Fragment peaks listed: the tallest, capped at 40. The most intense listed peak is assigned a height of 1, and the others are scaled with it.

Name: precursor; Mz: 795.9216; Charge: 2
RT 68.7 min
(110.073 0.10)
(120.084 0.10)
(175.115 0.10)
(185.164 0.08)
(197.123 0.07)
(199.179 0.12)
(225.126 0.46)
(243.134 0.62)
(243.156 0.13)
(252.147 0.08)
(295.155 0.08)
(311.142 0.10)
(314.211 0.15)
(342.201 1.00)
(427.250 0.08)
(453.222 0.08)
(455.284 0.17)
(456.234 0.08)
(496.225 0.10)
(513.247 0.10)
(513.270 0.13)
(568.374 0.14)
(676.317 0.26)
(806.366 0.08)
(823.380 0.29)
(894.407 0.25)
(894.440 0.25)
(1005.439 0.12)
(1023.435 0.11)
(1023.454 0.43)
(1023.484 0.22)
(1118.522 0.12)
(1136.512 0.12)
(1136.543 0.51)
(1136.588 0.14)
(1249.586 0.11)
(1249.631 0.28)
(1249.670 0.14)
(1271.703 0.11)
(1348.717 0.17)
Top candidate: (ac)-SIVIIEAFYGGSHR - 0.99
PTMs: acetylation on the N-terminus; Calculated mass: 1589.8202 Da; Mass error: +5.3 ppm; Explained intensity: 72%; Backbone bonds with an ion: 9 of 13; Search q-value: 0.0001; From protein: tRNA-queuosine alpha-mannosyltransferase (Gtdc1, Q8BW56); Protein's organism: Mus musculus; Measured neutral mass: 1589.829 Da; Residues the ladder does not order: S1-I2, G11-R14
Annotated peaks: y(4) at 456.234, y(5) at 513.247, y(6) at 676.317, y(7) at 823.380, y(8) at 894.407, y(9) at 1023.454, y(10) at 1136.543, y(11) at 1249.631, y(12) at 1348.717, b(2) at 243.134, b(3) at 342.201, b(4) at 455.284, b(5) at 568.374, y(2)-NH3 at 295.155, y(5)-NH3 at 496.225, y(7)-NH3 at 806.366, y(9)-H2O at 1005.439, y(10)-H2O at 1118.522, b(2)-H2O at 225.126, a(3) at 314.211, imm. H at 110.073, imm. F at 120.084

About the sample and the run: The sample material stems from Mus musculus. Sample details: material: testis; genotype: PRSS37-EGFP knock-in heterozygous; extract: anti-GFP immunoprecipitation. Protein digestion was performed with trypsin. The mass spectrometer used for acquisition was TripleTOF 5600.